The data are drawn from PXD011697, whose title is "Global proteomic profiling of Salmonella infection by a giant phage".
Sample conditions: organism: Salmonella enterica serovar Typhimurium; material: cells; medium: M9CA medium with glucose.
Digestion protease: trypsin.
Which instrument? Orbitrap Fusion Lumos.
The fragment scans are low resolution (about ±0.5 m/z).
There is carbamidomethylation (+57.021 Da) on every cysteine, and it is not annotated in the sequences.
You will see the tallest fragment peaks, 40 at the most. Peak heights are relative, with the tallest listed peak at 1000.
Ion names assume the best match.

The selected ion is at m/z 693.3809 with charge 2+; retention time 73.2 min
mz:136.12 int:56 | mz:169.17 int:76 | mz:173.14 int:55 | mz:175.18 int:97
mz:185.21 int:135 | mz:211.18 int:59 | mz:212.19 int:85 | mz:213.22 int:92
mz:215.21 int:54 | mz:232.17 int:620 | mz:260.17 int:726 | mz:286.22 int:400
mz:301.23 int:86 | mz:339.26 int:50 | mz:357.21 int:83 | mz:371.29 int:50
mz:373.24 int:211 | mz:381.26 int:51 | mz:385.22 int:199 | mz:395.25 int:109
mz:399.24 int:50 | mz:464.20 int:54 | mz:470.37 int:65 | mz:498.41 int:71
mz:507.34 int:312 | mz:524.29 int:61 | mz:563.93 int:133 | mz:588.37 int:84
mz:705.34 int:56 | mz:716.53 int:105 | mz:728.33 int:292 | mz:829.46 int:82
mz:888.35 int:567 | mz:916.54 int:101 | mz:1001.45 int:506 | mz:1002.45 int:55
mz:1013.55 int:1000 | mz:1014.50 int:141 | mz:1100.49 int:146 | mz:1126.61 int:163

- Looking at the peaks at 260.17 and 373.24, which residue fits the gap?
  A residue mass of 113.08, that of leucine or isoleucine (L/I), matches the observed gap of 113.07.

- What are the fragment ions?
  175.18 (y1 +R) | 588.37 (y5) | 716.53 (y6 +Q) | 829.46 (y7 +L) | 916.54 (y8 +S) | 1013.55 (y9 +P) | 507.34 (y9++) | 1126.61 (y10 +L) | 563.93 (y10++) | 260.17 (b2 +CV) | 373.24 (b3 +L) | 286.22 (y2-NH3) | 399.24 (y3-NH3) | 498.41 (y9-H2O++) | 232.17 (a2) | 1014.50 (y9 iso1)

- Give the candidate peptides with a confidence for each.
  CVLPSLQTALQR
Confidence: secure, 99%
Alternatives: -

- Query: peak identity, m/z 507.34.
  m/z 507.34: y9++, the last 9 residues (PSLQTALQR), charge 2+.

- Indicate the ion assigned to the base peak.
  mz=1013.55; ion=y9; description=the last 9 residues (PSLQTALQR), charge 1+

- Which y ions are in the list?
  y1, y5, y6, y7, y8, y9 and y10.

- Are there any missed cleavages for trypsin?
  It has none.